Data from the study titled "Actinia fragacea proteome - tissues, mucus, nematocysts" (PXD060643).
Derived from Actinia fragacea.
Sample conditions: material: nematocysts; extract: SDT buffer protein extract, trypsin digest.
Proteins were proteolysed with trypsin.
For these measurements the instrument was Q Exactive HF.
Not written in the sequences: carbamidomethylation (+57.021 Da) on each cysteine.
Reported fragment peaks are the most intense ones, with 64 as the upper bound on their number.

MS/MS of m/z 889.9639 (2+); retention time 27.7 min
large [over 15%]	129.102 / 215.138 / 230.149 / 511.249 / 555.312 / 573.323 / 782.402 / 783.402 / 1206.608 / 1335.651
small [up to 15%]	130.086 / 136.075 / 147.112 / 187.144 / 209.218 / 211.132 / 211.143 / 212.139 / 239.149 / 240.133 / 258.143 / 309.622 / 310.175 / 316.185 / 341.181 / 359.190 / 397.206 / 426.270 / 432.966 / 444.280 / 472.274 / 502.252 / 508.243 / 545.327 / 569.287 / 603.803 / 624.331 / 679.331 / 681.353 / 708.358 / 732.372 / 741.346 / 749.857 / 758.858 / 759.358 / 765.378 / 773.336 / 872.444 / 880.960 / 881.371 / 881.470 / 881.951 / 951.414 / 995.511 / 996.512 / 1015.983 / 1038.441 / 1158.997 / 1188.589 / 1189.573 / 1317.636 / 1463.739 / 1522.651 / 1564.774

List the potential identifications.
TLTKEPNNVTGINSYK - 0.99

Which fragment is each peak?
mz,ion
147.112,y1
310.175,y2
397.206,y3
511.249,y4
624.331,y5
681.353,y6
782.402,y7
881.470,y8
995.511,y9
1206.608,y11
603.803,y11++
1335.651,y12
1463.739,y13
732.372,y13++
215.138,b2
316.185,b3
444.280,b4
573.323,b5
129.102,y1-H2O
130.086,y1-NH3
765.378,y7-NH3
1188.589,y11-H2O
1189.573,y11-NH3
1317.636,y12-H2O
426.270,b4-H2O
555.312,b5-H2O
187.144,a2
545.327,a5
880.960,precursor-H2O++
212.139,internal-TK-H2O
230.149,internal-TK
240.133,internal-KE-H2O
258.143,internal-KE
341.181,internal-TKE-H2O
359.190,internal-TKE
472.274,internal-LTKE
136.075,imm(Y)
783.402,y7 isotope
996.512,y9 isotope

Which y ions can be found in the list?
y1, y2, y3, y4, y5, y6, y7, y8, y9, y11, y12 and y13.

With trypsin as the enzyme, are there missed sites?
The peptide has 1, after K4.

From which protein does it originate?
Large ribosomal subunit protein eL28 (LOC116294972, A0A6P8HSX0, Actinia tenebrosa), residues 24 to 39.